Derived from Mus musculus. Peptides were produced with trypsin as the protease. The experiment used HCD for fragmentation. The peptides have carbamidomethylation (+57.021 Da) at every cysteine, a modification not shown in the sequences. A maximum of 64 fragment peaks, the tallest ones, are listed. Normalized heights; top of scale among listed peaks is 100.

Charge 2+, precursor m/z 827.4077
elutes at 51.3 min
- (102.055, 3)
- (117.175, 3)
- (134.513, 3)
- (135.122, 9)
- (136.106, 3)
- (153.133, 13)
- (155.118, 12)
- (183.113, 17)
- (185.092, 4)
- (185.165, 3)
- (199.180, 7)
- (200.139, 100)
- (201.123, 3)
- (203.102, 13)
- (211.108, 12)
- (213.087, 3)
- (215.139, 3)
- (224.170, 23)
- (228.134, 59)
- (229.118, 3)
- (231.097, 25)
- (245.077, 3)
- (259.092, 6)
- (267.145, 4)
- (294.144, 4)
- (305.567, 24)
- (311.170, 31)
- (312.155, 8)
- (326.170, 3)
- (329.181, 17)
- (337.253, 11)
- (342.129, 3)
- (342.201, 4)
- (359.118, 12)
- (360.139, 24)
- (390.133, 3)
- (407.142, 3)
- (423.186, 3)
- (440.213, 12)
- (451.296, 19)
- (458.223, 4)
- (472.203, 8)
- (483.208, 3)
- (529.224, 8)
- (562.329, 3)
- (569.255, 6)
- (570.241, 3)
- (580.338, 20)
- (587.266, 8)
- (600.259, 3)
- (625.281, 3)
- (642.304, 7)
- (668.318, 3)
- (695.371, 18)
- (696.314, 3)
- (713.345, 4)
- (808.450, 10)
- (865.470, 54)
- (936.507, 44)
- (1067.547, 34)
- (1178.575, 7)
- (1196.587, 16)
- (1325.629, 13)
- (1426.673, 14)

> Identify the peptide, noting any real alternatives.
  NLTEEMAGLDENIAK[Label:13C(6)], very high

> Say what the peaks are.
102.055 -> immonium E, 135.122 -> y1-H2O, 136.106 -> y1-NH3, 153.133 -> y1, 200.139 -> a2, 201.123 -> internal-LD-CO, 203.102 -> internal-TE-CO, 211.108 -> b2-NH3, 213.087 -> internal-TE-H2O, 215.139 -> internal-LT, 224.170 -> y2, 228.134 -> b2, 229.118 -> internal-LD, 231.097 -> internal-TE, 245.077 -> internal-DE, 259.092 -> internal-EE, 311.170 -> b3-H2O, 312.155 -> b3-NH3, 329.181 -> b3, 337.253 -> y3, 342.129 -> internal-TEE-H2O, 359.118 -> internal-DEN, 360.139 -> internal-TEE, 390.133 -> internal-EEM, 440.213 -> b4-H2O, 451.296 -> y4, 458.223 -> b4, 472.203 -> internal-LDEN, 562.329 -> y5-H2O, 569.255 -> b5-H2O, 570.241 -> b5-NH3, 580.338 -> y5, 587.266 -> b5, 695.371 -> y6, 808.450 -> y7, 865.470 -> y8, 936.507 -> y9, 1067.547 -> y10, 1178.575 -> y11-H2O, 1196.587 -> y11, 1325.629 -> y12, 1426.673 -> y13

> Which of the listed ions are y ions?
y1, y2, y3, y4, y5, y6, y7, y8, y9, y10, y11, y12 and y13.

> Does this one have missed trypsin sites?
It has none.

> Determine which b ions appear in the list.
b2, b3, b4 and b5.